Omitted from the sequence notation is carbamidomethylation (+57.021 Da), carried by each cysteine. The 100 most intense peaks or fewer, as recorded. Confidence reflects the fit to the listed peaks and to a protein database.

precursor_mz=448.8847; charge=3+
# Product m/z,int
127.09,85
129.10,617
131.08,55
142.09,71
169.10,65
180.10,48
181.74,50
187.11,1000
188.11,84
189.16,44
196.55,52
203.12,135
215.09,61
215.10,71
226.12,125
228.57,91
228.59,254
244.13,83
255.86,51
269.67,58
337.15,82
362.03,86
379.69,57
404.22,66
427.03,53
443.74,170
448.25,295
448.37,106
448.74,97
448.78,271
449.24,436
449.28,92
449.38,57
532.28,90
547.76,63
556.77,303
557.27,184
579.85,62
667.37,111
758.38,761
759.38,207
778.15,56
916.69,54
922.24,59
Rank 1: DVEDKPEQQTR
Confidence: 0.99
Mods: none | Chemical formula: C54H89N17O23 | Error: +0.4 ppm | Species: Homo sapiens | Residues whose order the peaks leave open: D1-V2, E3-D4, P6-E7, Q9-R11
Peak assignments: 187.11 (a2); 188.11 (a2 M+1); 215.10 (b2); 244.13 (internal DK); 379.69 (y6²⁺); 404.22 (y3); 443.74 (y7²⁺); 532.28 (y4); 556.77 (y9-H2O²⁺); 758.38 (y6); 759.38 (y6 M+1)

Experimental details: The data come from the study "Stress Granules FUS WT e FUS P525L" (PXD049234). Derived from Homo sapiens. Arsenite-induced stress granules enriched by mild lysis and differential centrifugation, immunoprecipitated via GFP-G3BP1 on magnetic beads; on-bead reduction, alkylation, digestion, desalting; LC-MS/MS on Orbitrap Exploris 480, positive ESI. Sample conditions: material: stress granule immunoprecipitate; genotype: FUS wild type; treatment: anti-GFP pull-down (GFP-G3BP1); stress: sodium arsenite 0.5 mM. Protease used: trypsin. Note that the data were acquired on Orbitrap Exploris 480 with HCD fragmentation.